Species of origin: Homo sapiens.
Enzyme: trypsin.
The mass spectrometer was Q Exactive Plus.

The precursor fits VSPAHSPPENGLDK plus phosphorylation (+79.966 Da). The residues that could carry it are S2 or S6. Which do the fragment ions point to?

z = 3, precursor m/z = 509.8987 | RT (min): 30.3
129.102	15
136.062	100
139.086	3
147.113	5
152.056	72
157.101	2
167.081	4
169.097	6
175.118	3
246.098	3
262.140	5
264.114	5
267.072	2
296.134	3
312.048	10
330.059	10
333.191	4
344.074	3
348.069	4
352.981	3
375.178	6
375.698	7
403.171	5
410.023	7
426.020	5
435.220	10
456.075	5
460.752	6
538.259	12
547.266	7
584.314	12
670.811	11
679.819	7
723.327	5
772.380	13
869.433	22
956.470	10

S2 is the modified position, so the peptide reads VS[Phospho]PAHSPPENGLDK. b2 at 267.072, y10++ at 547.266 and y9 at 956.470: consistent with S2, not with S6.

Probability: 99%
Identified fragments: y1-H2O 129.102; y1 147.113; b2-H3PO4 169.097; y2 262.140; b2 267.072; int(AHS) 296.134; y8++ 435.220; y10-H2O++ 538.259; y10++ 547.266; y7 772.380; y8 869.433; y9 956.470